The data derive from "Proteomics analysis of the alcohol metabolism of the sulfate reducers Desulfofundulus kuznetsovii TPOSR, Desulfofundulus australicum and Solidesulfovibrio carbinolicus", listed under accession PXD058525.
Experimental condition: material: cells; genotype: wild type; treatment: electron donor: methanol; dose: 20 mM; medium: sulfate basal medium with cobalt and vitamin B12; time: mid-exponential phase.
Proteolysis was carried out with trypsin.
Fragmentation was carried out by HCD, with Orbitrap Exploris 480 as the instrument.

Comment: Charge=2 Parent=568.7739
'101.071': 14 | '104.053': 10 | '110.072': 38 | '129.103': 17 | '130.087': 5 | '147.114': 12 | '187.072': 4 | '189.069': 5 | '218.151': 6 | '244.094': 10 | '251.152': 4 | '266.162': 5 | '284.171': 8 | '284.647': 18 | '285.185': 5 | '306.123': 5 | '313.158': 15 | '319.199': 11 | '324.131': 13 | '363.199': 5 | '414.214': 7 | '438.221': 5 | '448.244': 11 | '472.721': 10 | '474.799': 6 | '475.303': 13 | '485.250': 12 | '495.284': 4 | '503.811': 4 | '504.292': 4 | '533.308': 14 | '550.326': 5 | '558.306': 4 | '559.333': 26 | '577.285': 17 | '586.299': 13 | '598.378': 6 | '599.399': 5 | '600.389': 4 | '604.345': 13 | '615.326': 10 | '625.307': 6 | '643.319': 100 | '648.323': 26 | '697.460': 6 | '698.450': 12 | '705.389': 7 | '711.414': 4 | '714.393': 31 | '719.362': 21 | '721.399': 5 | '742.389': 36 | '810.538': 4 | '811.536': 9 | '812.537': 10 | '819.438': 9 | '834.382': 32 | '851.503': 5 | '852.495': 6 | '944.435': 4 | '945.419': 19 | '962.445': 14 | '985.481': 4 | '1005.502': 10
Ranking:
1. MGENTAGLSTR, probability 90%
Error: +3.6 ppm; Share of listed intensity explained: 9%; Cleavages seen: 7 of 10; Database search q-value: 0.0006; Specificity: one end was not made by the enzyme
Peak identities:
imm(M): 104.053
b2: 189.069
y3: 363.199
y5: 533.308
y6: 604.345
y7: 705.389
y8: 819.438
y10: 1005.502